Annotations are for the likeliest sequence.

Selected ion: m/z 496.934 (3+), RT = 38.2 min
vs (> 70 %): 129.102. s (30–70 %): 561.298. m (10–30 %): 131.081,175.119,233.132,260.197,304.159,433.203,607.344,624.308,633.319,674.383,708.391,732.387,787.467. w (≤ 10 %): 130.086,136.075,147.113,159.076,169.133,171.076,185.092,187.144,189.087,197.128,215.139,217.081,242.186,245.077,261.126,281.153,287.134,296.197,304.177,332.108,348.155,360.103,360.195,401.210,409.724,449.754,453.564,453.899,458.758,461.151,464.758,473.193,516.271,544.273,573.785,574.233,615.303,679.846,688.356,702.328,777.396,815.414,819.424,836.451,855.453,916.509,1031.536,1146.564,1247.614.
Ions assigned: 175.119 [y(1)], 242.186 [b(2)], 281.153 [y(4)^2+], 287.134 [y(2)-17], 304.159 [y(2)], 332.108 [int. TDD], 360.103 [int. DDE], 433.203 [y(3)], 449.754 [y(7)-18^2+], 458.758 [y(7)^2+], 461.151 [int. TDDE], 516.271 [y(8)^2+], 544.273 [y(4)-17], 561.298 [y(4)], 573.785 [y(9)^2+], 615.303 [y(10)-18^2+], 624.308 [y(10)^2+], 674.383 [y(5)], 679.846 [y(11)-17^2+], 688.356 [y(11)^2+], 702.328 [b(6)], 787.467 [y(6)], 815.414 [b(7)], 916.509 [y(7)], 1031.536 [y(8)], 1146.564 [y(9)], 1247.614 [y(10)]
Matches:
#1 LKTDDELIKEER	very strong
Formula: C63H109N17O24
Calculated mass: 1487.7831 Da
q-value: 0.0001
Protein: Nucleolar protein 14 (AXG93_777s1130, A0A176VRH7)
Protein positions: 304-315
Precursor neutral mass: 1487.780 Da

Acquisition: In terms of species, the sample is from Marchantia polymorpha. Protease for the digest: trypsin. The instrument in this experiment was Orbitrap Exploris 480; ions were fragmented by HCD.